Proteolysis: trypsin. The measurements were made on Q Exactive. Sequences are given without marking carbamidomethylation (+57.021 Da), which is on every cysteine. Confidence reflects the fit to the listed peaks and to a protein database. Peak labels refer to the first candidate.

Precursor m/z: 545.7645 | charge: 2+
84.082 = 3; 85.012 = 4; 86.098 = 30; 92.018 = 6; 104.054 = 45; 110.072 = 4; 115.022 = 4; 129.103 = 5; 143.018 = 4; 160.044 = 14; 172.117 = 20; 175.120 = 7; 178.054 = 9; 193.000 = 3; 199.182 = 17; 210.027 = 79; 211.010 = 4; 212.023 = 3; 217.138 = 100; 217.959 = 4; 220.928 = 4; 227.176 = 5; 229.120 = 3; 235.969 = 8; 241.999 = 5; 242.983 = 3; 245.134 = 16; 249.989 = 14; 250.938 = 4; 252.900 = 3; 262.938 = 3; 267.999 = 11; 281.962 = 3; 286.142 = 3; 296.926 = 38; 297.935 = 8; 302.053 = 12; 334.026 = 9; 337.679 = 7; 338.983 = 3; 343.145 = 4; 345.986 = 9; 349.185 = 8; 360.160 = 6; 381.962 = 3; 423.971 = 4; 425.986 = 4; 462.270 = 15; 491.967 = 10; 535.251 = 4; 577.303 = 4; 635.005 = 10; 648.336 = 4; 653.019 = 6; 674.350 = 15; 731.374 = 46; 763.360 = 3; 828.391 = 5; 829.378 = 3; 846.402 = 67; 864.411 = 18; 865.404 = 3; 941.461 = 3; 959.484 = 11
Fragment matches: y1 +R = 175.12 | y3 +SS = 349.19 | y4 +L = 462.27 | y5 +D = 577.30 | y6 +P = 674.35 | y6++ = 337.68 | y7 +G = 731.37 | y8 +D = 846.40 | y9 +L = 959.48 | b2 +ML = 245.13 | b3 +D = 360.16 | b8 = 829.38 | y8-H2O = 828.39 | a2 = 217.14 | LD internal = 229.12 | LDG internal = 286.14 | immonium L/I = 86.10 | immonium M = 104.05
Best candidate: MLDGPDLSSR (near certain, 99%)
Modified residues: none | Mass error: +1.8 ppm | Matched intensity: 50% | Backbone bonds with an ion: 9 of 9 | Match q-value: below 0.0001 | Order taken from the database: none